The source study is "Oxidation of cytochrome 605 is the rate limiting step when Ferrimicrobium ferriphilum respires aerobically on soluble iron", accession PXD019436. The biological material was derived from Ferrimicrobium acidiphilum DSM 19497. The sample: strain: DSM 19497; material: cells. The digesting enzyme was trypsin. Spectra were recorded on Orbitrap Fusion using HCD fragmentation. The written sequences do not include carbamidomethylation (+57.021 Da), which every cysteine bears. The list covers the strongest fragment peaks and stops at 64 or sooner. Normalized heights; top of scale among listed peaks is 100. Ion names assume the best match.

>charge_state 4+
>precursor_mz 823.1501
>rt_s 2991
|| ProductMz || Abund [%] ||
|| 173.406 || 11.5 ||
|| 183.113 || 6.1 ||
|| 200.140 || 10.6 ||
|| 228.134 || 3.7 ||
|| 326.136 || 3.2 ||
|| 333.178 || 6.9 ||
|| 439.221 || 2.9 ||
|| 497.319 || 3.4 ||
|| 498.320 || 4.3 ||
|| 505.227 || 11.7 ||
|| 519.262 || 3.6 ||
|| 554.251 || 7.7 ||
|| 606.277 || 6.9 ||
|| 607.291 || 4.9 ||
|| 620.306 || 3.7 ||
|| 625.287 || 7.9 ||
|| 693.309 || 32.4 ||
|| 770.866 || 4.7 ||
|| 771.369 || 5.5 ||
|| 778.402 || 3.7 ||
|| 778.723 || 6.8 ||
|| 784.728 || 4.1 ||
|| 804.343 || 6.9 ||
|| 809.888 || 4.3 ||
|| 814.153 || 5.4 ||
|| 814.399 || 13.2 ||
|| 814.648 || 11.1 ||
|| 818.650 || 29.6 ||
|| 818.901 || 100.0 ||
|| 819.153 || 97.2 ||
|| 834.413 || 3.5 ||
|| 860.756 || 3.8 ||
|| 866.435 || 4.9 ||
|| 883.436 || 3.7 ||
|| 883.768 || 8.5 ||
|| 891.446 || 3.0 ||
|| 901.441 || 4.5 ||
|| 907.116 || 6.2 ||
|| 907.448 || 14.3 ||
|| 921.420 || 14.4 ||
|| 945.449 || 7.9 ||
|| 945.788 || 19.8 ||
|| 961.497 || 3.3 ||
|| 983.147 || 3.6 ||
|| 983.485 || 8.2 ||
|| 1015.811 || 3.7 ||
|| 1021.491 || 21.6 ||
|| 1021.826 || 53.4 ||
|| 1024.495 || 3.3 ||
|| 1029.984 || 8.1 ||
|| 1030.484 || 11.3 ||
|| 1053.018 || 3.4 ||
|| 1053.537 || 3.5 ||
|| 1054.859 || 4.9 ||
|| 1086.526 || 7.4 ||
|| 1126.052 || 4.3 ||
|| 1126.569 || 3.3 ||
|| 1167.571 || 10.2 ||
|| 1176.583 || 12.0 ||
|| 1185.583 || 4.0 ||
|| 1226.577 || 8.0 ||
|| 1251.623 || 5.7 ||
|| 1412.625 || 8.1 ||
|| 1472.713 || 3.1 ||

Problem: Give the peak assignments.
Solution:
- 818.901: b14^2+
- 1021.826: y28^3+ 13C
- 693.309: y7
- 818.650: precursor-H2O^4+
- 1021.491: y28^3+
- 945.788: y26^3+ 13C
- 921.420: y9
- 907.448: y25^3+ 13C
- 1176.583: b21-NH3^2+
- 505.227: y5
- 1030.484: y19^2+ 13C
- 200.140: a2
- 883.768: y24^3+ 13C
- 983.485: y27^3+ 13C
- 1029.984: y19^2+
- 1412.625: y14
- 945.449: y26^3+
- 625.287: b6-NH3
- 554.251: b5-NH3
- 1086.526: y20^2+
- 333.178: y3
- 804.343: y8-H2O
- 606.277: y6
- 907.116: y25^3+
- 771.369: b7-H2O
- 866.435: b23^3+
- 770.866: y15^2+
- 809.888: b14-H2O^2+
- 1126.052: b20-NH3^2+
- 228.134: b2
- 883.436: y24^3+
- 983.147: y27^3+
- 834.413: y23^3+
- 326.136: b3-NH3
- 1472.713: b13-NH3
- 439.221: b4-NH3

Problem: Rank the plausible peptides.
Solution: QVDLDAFSNKIEEFLKGEGFTVESTGDADK [secure]

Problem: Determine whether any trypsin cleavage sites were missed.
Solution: 2 missed, following K10 and K16.